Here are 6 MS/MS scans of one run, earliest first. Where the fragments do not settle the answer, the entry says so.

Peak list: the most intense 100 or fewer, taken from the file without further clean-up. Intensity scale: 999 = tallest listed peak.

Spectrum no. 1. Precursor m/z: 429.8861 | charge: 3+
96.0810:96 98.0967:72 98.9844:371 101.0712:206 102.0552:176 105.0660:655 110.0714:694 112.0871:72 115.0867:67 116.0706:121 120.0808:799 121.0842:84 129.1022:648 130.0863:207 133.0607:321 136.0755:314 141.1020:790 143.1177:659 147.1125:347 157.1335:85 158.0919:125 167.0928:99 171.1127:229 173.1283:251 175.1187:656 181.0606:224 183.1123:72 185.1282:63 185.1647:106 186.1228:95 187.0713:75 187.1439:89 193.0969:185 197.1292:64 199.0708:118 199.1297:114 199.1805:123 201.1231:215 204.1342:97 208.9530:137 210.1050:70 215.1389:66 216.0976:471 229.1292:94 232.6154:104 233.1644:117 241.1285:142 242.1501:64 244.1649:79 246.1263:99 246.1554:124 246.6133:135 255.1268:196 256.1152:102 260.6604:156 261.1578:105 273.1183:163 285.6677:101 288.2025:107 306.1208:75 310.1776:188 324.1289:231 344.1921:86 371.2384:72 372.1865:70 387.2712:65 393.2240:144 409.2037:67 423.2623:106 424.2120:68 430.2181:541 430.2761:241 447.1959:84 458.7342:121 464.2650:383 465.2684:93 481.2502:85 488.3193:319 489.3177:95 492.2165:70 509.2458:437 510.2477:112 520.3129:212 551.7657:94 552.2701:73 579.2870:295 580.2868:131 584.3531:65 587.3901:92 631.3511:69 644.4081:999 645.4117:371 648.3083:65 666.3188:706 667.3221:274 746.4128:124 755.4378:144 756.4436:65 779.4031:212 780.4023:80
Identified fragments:
y1: 175.1187
y2: 246.1554
y3: 393.2240
y4: 464.2650
y5: 579.2870
y6: 666.3188
y7: 779.4031
y8²⁺: 458.7342
y10²⁺: 551.7657
b1: 186.1228
b3: 372.1865
b4: 509.2458
b4²⁺: 255.1268
y1-NH3: 158.0919
y2-NH3: 229.1292
y6-H2O: 648.3083
b4-NH3: 492.2165
b4-NH3²⁺: 246.6133
a3: 344.1921
a4: 481.2502
prec-NH3³⁺: 424.2120
GEH-H2O internal: 306.1208
GEH internal: 324.1289
imm(E): 102.0552
imm(H): 110.0714
imm(R-NH3): 112.0871
imm(F): 120.0808
imm(F) iso1: 121.0842
y4 iso1: 465.2684
b4 iso1: 510.2477
y10²⁺ iso1: 552.2701
y5 iso1: 580.2868
y6 iso1: 667.3221
y7 iso1: 780.4023
Matches:
  [Carbamidomethyl]-KGEHLSDAFAR, probability 60%
  KGE[Carbamidomethyl]HLSDAFAR, probability 10%
The doubt is over which residue is modified.

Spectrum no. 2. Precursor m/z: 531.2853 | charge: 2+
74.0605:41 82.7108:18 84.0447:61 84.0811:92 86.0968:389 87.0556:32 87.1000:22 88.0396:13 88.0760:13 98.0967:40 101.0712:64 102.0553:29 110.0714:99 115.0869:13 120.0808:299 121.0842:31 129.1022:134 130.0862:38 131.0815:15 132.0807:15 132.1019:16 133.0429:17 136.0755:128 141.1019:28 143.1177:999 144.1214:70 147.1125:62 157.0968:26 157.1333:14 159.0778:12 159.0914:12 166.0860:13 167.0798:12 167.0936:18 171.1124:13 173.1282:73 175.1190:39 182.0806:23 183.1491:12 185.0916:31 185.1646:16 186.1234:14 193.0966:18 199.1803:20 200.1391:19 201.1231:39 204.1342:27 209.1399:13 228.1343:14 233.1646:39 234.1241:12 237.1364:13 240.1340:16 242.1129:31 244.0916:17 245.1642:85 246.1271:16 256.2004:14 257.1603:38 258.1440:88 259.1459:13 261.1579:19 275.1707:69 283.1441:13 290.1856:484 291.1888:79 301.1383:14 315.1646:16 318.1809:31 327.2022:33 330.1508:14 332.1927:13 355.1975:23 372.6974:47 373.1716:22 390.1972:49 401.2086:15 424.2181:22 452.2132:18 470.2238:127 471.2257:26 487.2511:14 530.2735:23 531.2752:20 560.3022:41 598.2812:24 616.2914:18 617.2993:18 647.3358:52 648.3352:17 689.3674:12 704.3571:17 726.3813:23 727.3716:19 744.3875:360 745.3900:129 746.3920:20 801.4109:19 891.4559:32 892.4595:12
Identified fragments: -
Matches: unassigned

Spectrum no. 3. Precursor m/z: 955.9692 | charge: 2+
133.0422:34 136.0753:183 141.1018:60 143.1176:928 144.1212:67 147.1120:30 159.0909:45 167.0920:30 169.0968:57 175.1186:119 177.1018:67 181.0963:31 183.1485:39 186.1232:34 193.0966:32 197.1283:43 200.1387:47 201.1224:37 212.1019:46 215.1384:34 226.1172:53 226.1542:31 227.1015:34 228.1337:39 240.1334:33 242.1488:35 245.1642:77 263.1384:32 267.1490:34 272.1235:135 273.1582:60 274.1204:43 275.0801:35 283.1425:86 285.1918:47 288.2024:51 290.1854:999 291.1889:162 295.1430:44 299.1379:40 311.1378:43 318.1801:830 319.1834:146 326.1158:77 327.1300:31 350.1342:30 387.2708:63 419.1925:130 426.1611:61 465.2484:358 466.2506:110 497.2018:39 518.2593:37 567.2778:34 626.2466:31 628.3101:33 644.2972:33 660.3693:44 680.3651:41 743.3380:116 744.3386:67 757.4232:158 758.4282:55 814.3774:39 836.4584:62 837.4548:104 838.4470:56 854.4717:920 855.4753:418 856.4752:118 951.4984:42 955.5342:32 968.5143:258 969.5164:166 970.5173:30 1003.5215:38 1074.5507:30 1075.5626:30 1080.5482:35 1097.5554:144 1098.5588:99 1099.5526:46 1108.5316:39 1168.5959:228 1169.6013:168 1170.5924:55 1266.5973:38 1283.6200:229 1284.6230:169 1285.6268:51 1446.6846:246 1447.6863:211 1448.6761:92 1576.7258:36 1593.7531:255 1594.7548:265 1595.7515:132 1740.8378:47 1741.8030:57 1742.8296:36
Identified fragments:
y1: 175.1186
y2: 288.2024
y3: 387.2708
y6: 660.3693
y7: 757.4232
y8: 854.4717
y9: 968.5143
y10: 1097.5554
y11: 1168.5959
y12: 1283.6200
y13: 1446.6846
y14: 1593.7531
b2: 318.1801
b3: 465.2484
b4: 628.3101
b5: 743.3380
b6: 814.3774
y8-H2O: 836.4584
y12-NH3: 1266.5973
y14-NH3: 1576.7258
a1: 143.1176
a2: 290.1854
NP internal: 212.1019
FF-CO internal: 267.1490
FY-CO internal: 283.1425
FF internal: 295.1430
FY internal: 311.1378
YDA internal: 350.1342
FYDA internal: 497.2018
PPGSEV internal: 567.2778
imm(Y): 136.0753
a1 iso1: 144.1212
a2 iso1: 291.1889
b2 iso1: 319.1834
b3 iso1: 466.2506
b5 iso1: 744.3386
y7 iso1: 758.4282
y8 iso1: 855.4753
y8 iso2: 856.4752
y9 iso1: 969.5164
y9 iso2: 970.5173
y10 iso1: 1098.5588
y10 iso2: 1099.5526
y11 iso1: 1169.6013
y12 iso1: 1284.6230
y12 iso2: 1285.6268
y13 iso1: 1447.6863
y14 iso1: 1594.7548
y14 iso2: 1595.7515
Matches:
  [Carbamidomethyl]-IFFYDAENPPGSEVLR, probability 75%

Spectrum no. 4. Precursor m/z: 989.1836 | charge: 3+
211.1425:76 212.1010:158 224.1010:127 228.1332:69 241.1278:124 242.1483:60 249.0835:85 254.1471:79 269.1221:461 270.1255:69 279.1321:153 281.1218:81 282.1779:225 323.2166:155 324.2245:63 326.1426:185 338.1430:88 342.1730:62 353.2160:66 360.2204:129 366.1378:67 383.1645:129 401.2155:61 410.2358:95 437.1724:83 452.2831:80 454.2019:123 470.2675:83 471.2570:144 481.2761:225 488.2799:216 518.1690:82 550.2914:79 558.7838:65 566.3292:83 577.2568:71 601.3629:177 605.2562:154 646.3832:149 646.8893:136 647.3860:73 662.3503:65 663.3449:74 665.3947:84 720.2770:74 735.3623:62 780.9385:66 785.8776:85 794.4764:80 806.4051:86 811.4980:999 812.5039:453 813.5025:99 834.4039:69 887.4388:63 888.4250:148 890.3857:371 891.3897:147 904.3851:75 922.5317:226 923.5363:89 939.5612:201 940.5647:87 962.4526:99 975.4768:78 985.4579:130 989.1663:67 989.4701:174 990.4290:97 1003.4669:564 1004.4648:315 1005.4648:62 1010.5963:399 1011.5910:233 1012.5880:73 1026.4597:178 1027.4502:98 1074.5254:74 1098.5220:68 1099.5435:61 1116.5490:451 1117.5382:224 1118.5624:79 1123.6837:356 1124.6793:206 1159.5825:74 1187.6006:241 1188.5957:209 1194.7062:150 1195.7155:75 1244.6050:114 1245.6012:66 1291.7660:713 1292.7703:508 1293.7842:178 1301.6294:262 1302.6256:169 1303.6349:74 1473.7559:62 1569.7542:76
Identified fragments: -
Matches: not identified

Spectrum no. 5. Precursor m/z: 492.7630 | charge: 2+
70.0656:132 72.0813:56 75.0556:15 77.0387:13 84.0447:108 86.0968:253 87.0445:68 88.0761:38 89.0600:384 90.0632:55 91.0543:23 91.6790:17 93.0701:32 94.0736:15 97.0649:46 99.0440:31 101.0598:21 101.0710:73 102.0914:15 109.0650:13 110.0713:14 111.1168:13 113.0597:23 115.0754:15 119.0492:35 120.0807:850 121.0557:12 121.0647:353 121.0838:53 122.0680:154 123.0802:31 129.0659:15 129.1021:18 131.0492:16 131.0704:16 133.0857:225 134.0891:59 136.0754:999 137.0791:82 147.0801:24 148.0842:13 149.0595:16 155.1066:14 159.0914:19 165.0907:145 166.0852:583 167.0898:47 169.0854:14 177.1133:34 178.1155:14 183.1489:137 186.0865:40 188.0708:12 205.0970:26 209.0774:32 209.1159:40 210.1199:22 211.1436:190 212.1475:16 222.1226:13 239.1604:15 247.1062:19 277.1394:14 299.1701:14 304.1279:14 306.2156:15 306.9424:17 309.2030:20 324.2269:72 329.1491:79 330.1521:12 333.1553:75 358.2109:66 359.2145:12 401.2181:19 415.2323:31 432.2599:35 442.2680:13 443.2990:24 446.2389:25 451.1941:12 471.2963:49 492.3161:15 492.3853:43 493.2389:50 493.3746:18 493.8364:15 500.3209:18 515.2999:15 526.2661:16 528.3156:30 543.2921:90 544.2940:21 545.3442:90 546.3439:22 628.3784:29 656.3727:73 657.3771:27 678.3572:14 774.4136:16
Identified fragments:
y1: 166.0852
y2: 329.1491
b2: 211.1436
b3: 324.2269
b4: 471.2963
b5: 528.3156
b6: 656.3727
b3-H2O: 306.2156
a2: 183.1489
a4: 443.2990
a5: 500.3209
a6: 628.3784
GQ internal: 186.0865
FG internal: 205.0970
FGQ internal: 333.1553
PIF internal: 358.2109
PIFG internal: 415.2323
IFGQ internal: 446.2389
PIFGQ internal: 543.2921
imm(P): 70.0656
imm(Q-NH3): 84.0447
imm(L/I): 86.0968
imm(Q): 101.0710
imm(F): 120.0807
imm(Y): 136.0754
imm(F) iso1: 121.0838
imm(Y) iso1: 137.0791
y1 iso1: 167.0898
b2 iso1: 212.1475
y2 iso1: 330.1521
PIF internal iso1: 359.2145
PIFGQ internal iso1: 544.2940
b6 iso1: 657.3771
Matches:
  LPIFGQYF, probability 98%

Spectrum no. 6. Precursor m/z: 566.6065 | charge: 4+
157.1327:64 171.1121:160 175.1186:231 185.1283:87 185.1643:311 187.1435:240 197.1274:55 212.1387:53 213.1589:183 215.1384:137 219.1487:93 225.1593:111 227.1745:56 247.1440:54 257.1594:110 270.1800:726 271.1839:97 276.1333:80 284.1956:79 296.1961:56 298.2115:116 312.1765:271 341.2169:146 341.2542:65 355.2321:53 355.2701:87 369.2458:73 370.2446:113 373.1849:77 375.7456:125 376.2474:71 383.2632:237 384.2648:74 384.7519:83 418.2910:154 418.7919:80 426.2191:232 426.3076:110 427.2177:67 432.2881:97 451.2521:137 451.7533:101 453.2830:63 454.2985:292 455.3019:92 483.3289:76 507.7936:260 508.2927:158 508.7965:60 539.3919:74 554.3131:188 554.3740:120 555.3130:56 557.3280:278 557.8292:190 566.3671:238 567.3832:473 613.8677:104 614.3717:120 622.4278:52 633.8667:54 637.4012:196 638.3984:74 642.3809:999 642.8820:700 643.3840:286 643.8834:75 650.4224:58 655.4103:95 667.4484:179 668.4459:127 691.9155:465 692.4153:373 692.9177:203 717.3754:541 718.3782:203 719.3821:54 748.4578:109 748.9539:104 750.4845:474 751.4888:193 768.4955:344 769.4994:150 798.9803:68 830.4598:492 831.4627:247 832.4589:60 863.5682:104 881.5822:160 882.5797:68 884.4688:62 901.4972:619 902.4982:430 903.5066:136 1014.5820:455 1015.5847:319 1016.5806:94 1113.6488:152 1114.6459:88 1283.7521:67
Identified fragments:
y1: 175.1186
y2: 312.1765
y3: 426.2191
y4: 554.3131
y5: 717.3754
y6: 830.4598
y7: 901.4972
y7²⁺: 451.2521
y8: 1014.5820
y8²⁺: 507.7936
y9: 1113.6488
y9²⁺: 557.3280
y10²⁺: 613.8677
y11: 1283.7521
y11²⁺: 642.3809
y12²⁺: 691.9155
y13²⁺: 748.4578
y14²⁺: 798.9803
b2: 257.1594
b3: 370.2446
b4: 483.3289
b6: 667.4484
b7: 768.4955
b7²⁺: 384.7519
b8: 881.5822
y7-NH3: 884.4688
y11-NH3²⁺: 633.8667
b6-NH3: 650.4224
b7-H2O: 750.4845
b7-H2O²⁺: 375.7456
b8-H2O: 863.5682
b8-H2O²⁺: 432.2881
LA-CO internal: 157.1327
GL internal: 171.1121
LA internal: 185.1283
LV-CO internal: 185.1643
LT-CO internal: 187.1435
LT-H2O internal: 197.1274
LV internal: 213.1589
LT internal: 215.1384
LL internal: 227.1745
LVG internal: 270.1800
VLA internal: 284.1956
LLA internal: 298.2115
KLL internal: 355.2701
VGLV internal: 369.2458
LVGL internal: 383.2632
KLLA internal: 426.3076
LVG internal iso1: 271.1839
b7-H2O²⁺ iso1: 376.2474
LVGL internal iso1: 384.2648
y7²⁺ iso1: 451.7533
y8²⁺ iso1: 508.2927
y8²⁺ iso2: 508.7965
y4 iso1: 555.3130
y9²⁺ iso1: 557.8292
y10²⁺ iso1: 614.3717
y11²⁺ iso1: 642.8820
y11²⁺ iso2: 643.3840
y11²⁺ iso3: 643.8834
b6 iso1: 668.4459
y12²⁺ iso1: 692.4153
y12²⁺ iso2: 692.9177
y5 iso1: 718.3782
y5 iso2: 719.3821
y13²⁺ iso1: 748.9539
b7-H2O iso1: 751.4888
b7 iso1: 769.4994
y6 iso1: 831.4627
y6 iso2: 832.4589
b8 iso1: 882.5797
y7 iso1: 902.4982
y7 iso2: 903.5066
y8 iso1: 1015.5847
y8 iso2: 1016.5806
y9 iso1: 1114.6459
Matches:
  [Carbamidomethyl]-AKLLALTLVGLVLALYKNHR, probability 65%

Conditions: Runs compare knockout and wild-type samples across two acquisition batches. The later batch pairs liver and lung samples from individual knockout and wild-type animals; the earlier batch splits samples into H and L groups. Sample details: material: liver. Digested with trypsin. Fragmentation type: HCD.